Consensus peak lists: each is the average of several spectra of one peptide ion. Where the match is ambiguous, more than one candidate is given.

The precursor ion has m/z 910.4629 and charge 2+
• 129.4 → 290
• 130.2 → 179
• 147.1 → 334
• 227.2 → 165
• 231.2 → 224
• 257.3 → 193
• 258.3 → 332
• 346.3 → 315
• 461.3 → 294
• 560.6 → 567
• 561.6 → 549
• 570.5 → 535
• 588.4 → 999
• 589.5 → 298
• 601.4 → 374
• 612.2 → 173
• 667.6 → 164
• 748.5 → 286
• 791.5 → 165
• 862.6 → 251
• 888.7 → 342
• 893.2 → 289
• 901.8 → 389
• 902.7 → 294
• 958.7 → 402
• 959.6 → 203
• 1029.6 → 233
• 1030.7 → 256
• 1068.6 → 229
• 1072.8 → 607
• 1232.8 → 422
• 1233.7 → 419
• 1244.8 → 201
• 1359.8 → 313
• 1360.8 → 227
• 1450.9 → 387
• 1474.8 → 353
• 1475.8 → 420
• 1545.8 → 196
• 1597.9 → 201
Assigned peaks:
147.1  y1
346.3  y3
461.3  y4
791.5  y8
862.6  y9
1072.8  y11
231.2  b2
601.4  b5
748.5  b6
958.7  b8
1029.6  b9
1244.8  b12
1359.8  b13
1474.8  b14
1545.8  b15
257.3  y2-18
258.3  y2-17
1068.6  b10-18
901.8  parent-18^2+
959.6  b8 isotope
1360.8  b13 isotope
Plausible peptides: {"TELTRFPIAGSADDAQK": "99%"}
Theoretical neutral mass: 1818.9112 Da
Matched intensity: 47%
Bonds covered: 10 of 16
Order not fixed by the main ion series: T1-E2, L3-R5, P7-I8, G10-A12

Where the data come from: Species sampled: Zea mays. Fragmentation = HCD. Fragments were measured at unit resolution, so match them within 0.5 m/z.